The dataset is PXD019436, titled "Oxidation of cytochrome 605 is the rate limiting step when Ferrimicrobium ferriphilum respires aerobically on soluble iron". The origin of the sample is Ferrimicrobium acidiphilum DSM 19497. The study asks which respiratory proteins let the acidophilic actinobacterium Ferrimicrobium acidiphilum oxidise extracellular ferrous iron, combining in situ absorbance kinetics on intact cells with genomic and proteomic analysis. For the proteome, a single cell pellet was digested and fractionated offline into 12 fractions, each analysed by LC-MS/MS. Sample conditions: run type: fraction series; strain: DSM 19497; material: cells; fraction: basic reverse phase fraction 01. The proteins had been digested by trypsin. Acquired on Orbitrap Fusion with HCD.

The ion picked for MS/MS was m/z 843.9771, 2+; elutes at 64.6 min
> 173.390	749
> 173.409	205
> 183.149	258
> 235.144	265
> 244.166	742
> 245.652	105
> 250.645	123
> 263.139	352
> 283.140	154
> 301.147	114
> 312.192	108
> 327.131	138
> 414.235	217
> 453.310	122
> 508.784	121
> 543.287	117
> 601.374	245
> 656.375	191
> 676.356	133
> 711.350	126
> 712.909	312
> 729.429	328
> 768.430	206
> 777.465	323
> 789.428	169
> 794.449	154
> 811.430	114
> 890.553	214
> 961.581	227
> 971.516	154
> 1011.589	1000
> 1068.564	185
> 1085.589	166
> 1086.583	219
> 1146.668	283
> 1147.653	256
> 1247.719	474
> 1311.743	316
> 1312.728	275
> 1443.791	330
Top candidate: VYIN[+0.9840]GKPIAEPFLPK (confidence 85%)
Modified residues: deamidation on N4 | Precursor mass error: +0.2 ppm | Cleavages seen: 6 of 14 | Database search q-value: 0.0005 | Protein: Signal peptidase I (sipT, A0A0D8FXK4) | Position in protein: 118-132 | Protein's organism: Ferrimicrobium acidiphilum | Observed mass: 1685.940 Da
Ions assigned: {"1011.589": "y9", "244.166": "y2", "263.139": "b2", "1443.791": "b13", "1311.743": "y12", "712.909": "y13^2", "235.144": "a2", "601.374": "y5", "1086.583": "b10", "414.235": "IN[+0.9840]GK internal", "656.375": "y12^2", "1068.564": "b10-18", "794.449": "y14^2", "676.356": "b6"}